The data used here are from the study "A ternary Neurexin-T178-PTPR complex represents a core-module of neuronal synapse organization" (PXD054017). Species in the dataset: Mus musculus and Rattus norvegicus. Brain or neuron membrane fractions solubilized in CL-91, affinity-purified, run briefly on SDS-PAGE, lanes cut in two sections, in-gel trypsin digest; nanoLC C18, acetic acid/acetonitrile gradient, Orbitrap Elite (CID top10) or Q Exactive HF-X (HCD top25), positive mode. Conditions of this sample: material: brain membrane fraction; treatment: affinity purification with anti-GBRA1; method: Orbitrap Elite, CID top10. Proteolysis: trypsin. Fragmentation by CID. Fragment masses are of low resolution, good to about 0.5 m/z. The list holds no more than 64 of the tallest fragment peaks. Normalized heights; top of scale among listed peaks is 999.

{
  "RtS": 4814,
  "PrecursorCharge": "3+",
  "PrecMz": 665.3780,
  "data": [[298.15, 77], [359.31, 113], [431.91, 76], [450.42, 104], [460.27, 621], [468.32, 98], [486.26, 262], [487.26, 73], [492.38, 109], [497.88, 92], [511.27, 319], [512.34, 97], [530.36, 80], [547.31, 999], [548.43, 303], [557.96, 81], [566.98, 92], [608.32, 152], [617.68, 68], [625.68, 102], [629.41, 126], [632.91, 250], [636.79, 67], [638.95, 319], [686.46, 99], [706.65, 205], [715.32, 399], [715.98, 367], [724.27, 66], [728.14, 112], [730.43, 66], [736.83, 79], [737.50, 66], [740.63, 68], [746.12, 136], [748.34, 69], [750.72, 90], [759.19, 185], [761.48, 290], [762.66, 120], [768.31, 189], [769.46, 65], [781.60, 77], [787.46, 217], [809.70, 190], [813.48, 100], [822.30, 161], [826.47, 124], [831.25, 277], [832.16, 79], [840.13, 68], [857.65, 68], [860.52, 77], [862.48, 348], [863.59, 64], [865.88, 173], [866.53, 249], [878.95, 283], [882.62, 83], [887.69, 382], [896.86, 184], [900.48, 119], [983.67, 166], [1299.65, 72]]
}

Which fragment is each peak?
- b3-H2O, 298.15
- y3, 359.31
- y8 2+, 431.91
- y4, 460.27
- b5-H2O, 468.32
- b5, 486.26
- b5 iso1, 487.26
- b10-H2O 2+, 492.38
- y5-NH3, 530.36
- y5, 547.31
- y5 iso1, 548.43
- b11-H2O 2+, 557.96
- b11 2+, 566.98
- b12-H2O 2+, 608.32
- b14-H2O 2+, 715.32
- b14 2+, 724.27
- y14-H2O 2+, 746.12
- y7, 761.48
- y7 iso1, 762.66
- b15 2+, 768.31
- b8, 787.46
- y16 2+, 840.13
- y8, 862.48
- y8 iso1, 863.59
- y17-H2O 2+, 887.69
- y17 2+, 896.86
- b9, 900.48

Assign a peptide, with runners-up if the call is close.
TTLGITTVLTMTTLSTIAR (0.99)

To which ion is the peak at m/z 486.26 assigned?
m/z 486.26 is identified as b5, representing the first 5 residues (TTLGI), charge 1+.

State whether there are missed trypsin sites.
There are none.